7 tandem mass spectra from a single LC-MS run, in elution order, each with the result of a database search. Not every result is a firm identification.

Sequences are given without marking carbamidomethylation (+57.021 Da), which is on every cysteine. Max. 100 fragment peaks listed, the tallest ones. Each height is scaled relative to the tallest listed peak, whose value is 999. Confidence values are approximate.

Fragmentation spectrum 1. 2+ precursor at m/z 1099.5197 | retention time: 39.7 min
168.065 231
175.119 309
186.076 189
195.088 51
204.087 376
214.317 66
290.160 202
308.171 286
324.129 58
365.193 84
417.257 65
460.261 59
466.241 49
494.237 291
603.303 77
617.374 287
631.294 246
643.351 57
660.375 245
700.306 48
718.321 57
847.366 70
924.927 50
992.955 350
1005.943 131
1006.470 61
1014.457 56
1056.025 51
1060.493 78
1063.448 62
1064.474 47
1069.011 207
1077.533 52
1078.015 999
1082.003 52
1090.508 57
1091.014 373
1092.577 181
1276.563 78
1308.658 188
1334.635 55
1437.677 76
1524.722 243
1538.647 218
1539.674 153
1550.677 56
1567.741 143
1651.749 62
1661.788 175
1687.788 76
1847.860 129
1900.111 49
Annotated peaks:
175.119	y1
460.261	y3
660.375	y5
1567.741	y14
1014.457	y18^2+
308.171	b3
365.193	b4
494.237	b5
631.294	b6
718.321	b7
847.366	b8
1063.448	b10
1276.563	b13
1538.647	b15
1651.749	b16
643.351	y5-NH3
1334.635	y12-NH3
1687.788	y15-NH3
1005.943	y18-NH3^2+
290.160	b3-H2O
700.306	b7-H2O
466.241	a5
603.303	a6
1090.508	prec-H2O^2+
1091.014	prec-NH3^2+
195.088	int(HG)
324.129	int(HGE)
Proposed sequence: GIHGEHSESEGGVFDLSNK[Carbamyl]R 0.85
Error: +4.6 ppm; Intensity explained: 44%; Bond coverage: 13 of 19

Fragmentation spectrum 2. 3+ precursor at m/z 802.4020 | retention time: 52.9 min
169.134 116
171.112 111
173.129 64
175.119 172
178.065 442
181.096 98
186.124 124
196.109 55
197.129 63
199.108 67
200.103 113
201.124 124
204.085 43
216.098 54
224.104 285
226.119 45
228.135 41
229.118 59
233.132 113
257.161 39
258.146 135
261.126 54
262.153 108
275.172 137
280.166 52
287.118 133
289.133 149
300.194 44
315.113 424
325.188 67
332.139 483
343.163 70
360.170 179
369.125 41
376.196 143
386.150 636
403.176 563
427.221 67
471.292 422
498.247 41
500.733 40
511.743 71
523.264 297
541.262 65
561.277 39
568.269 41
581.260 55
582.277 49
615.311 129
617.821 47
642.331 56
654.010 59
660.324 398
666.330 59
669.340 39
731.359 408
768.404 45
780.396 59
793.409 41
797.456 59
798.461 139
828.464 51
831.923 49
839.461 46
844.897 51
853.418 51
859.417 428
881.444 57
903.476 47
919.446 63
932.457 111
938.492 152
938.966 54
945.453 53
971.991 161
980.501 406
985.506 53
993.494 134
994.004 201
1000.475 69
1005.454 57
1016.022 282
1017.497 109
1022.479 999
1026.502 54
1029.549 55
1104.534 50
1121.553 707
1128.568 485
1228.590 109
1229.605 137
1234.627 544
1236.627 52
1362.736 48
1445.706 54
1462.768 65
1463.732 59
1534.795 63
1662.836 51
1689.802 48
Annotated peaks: none made
Proposed sequence: unassigned

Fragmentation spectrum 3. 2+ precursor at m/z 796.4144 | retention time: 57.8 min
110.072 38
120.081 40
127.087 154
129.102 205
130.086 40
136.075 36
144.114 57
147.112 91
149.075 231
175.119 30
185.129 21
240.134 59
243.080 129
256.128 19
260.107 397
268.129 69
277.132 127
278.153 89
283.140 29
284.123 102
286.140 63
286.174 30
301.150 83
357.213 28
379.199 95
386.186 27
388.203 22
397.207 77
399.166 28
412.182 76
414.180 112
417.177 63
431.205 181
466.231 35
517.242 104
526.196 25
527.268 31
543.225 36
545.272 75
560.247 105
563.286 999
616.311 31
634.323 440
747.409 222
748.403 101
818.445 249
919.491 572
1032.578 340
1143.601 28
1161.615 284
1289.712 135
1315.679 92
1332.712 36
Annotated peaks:
147.112	y1
278.153	y2
379.199	y3
466.231	y4
563.286	y5
634.323	y6
747.409	y7
818.445	y8
919.491	y9
1032.578	y10
1161.615	y11
1332.712	y12
260.107	b2
431.205	b3
560.247	b4
129.102	y1-H2O
130.086	y1-NH3
545.272	y5-H2O
616.311	y6-H2O
1143.601	y11-H2O
1315.679	y12-NH3
243.080	b2-NH3
414.180	b3-NH3
543.225	b4-NH3
185.129	int(AL)
256.128	int(APS)
268.129	int(PST-H2O)
283.140	int(K[Carbamyl]E-H2O)
286.140	int(PST)
286.174	int(ITA)
301.150	int(K[Carbamyl]E)
357.213	int(TALA)
417.177	int(PSTM)
Proposed sequence: MQK[Carbamyl]EITALAPSTMK 0.90
Error: +2.1 ppm; Intensity explained: 78%; Bond coverage: 12 of 13

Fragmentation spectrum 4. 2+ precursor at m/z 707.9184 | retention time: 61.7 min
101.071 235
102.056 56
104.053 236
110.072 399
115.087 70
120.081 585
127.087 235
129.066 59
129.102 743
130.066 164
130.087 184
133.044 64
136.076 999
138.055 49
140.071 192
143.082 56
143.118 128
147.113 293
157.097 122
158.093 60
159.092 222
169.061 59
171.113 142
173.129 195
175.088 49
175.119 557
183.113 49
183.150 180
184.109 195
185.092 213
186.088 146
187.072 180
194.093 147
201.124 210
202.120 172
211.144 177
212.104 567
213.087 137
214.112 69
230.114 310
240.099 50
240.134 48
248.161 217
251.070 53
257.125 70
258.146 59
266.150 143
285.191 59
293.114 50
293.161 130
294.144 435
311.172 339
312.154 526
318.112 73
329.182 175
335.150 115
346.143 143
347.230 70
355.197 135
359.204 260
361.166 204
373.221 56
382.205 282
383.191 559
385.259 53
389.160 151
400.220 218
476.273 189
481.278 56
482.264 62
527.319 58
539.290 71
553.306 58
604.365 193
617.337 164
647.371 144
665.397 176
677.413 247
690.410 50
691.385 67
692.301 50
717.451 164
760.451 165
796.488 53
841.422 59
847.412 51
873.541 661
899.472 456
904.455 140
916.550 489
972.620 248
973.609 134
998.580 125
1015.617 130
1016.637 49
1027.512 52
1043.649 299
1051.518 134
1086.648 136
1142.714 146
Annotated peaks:
147.113	y1
248.161	y2
347.230	y3
476.273	y4
647.371	y5
760.451	y6
916.550	y8
1015.617	y9
1086.648	y10
230.114	b2
329.182	b3
400.220	b4
129.102	y1-H2O
130.087	y1-NH3
998.580	y9-NH3
212.104	b2-H2O
213.087	b2-NH3
311.172	b3-H2O
312.154	b3-NH3
382.205	b4-H2O
383.191	b4-NH3
481.278	b5-H2O
482.264	b5-NH3
539.290	b6-NH3
101.071	a1
202.120	a2
102.056	immonium E
Proposed sequence: QTVAVGVIK[Carbamyl]EVTK 0.90
Error: +2.2 ppm; Intensity explained: 35%; Bond coverage: 10 of 12

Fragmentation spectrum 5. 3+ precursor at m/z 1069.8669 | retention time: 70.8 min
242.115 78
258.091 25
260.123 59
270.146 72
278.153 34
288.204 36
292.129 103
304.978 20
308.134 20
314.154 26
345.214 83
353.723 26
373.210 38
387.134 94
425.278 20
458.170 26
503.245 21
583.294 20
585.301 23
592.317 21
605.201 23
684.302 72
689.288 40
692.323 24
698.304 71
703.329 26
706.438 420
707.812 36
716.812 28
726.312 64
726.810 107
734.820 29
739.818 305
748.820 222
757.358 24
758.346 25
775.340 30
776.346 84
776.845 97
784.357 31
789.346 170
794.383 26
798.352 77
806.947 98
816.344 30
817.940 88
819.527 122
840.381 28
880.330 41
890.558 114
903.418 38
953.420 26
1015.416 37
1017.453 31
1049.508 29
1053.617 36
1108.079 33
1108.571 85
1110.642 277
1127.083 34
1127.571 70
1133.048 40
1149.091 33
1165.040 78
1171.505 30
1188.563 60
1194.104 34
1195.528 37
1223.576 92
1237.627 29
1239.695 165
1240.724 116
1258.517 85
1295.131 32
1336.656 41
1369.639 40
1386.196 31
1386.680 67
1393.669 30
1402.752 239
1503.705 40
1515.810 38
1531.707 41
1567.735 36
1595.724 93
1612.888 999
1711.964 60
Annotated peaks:
288.204	y2
706.438	y6
353.723	y6^2+
819.527	y7
890.558	y8
1053.617	y9
1110.642	y10
1239.695	y11
1402.752	y12
1515.810	y13
1612.888	y14
806.947	y14^2+
1711.964	y15
1194.104	y22^2+
1237.627	y23^2+
1295.131	y24^2+
260.123	b3
373.210	b4
1015.416	b10
1171.505	b12
1258.517	b13
698.304	b14^2+
748.820	b15^2+
1595.724	b16
798.352	b16^2+
903.418	b18^2+
345.214	y6-NH3^2+
242.115	b3-H2O
689.288	b14-H2O^2+
739.818	b15-H2O^2+
1531.707	b16-CH4SO
789.346	b16-H2O^2+
292.129	int(GYA)
Proposed sequence: TTGIVM[Oxidation]DSGDGVSHTVPIYEGYALPHAILR with a sodium ion in place of a proton (+21.982 Da); the site is not settled 0.90

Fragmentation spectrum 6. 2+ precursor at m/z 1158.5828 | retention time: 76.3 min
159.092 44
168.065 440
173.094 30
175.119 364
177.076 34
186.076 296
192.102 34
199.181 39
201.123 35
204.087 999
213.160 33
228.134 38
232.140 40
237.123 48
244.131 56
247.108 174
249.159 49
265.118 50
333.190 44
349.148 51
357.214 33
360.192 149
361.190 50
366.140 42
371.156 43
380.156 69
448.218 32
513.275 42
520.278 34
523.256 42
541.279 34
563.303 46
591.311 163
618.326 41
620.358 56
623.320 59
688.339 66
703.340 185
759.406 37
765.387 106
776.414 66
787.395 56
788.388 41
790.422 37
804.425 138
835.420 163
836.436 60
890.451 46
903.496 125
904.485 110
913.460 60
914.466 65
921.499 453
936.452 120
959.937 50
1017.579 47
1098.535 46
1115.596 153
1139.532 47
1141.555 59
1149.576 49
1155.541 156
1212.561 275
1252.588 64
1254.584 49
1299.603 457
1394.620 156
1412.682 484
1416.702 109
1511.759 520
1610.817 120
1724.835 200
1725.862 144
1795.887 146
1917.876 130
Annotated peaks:
175.119	y1
361.190	y3
618.326	y6
765.387	y7
1098.535	y10
1155.541	y11
1212.561	y12
1299.603	y13
1412.682	y14
1511.759	y15
1610.817	y16
1725.862	y17
244.131	b2
357.214	b3
520.278	b4
591.311	b5
904.485	b8
1017.579	b9
513.275	y5-H2O
688.339	b6-H2O
787.395	b7-H2O
788.388	b7-NH3
1149.576	prec-H2O^2+
Proposed sequence: KDLYAN[Deamidated]VVLSGGTTMFSGIADR 0.50 or KDLYANVVLSGGTTMFSGIADR at M+1 0.45

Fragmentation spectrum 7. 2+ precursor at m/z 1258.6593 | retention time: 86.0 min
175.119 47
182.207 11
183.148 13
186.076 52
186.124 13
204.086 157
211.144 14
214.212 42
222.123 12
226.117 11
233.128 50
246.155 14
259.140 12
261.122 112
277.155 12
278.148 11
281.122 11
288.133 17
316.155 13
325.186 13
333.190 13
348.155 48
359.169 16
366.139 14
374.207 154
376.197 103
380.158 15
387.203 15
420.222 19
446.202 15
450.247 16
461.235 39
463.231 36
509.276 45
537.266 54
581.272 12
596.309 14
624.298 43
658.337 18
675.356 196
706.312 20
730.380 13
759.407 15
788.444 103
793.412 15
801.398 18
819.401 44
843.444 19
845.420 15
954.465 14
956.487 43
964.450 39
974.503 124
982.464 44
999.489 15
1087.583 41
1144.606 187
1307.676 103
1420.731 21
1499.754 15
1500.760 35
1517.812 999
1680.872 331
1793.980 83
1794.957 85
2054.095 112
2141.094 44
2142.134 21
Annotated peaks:
175.119	y1
246.155	y2
450.247	y4
675.356	y6
788.444	y7
974.503	y9
1087.583	y10
1144.606	y11
1307.676	y12
1517.812	y14
759.407	y14^2+
1680.872	y15
1793.980	y16
2054.095	y18
2141.094	y19
376.197	b3
463.231	b4
999.489	b8
658.337	y6-NH3
956.487	y9-H2O
1500.760	y14-NH3
359.169	b3-NH3
446.202	b4-NH3
706.312	b6-NH3
819.401	b7-NH3
982.464	b8-NH3
183.148	int(PL-CO)
211.144	int(PL)
226.117	int(PQ)
233.128	int(PY-CO)
259.140	int(K[Carbamyl]S)
261.122	int(PY)
277.155	int(YL)
348.155	int(SPY)
374.207	int(PYL)
461.235	int(SPYL)
537.266	int(PYLY)
Proposed sequence: FGK[Carbamyl]SPYLYPLYGLGELPQGFAR 0.80 or [Carbamyl]-FGKSPYLYPLYGLGELPQGFAR 0.10

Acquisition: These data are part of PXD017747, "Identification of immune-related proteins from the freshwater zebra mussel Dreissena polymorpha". Material from Dreissena polymorpha was analysed. Digestion protease: trypsin. Data acquired on Q Exactive HF.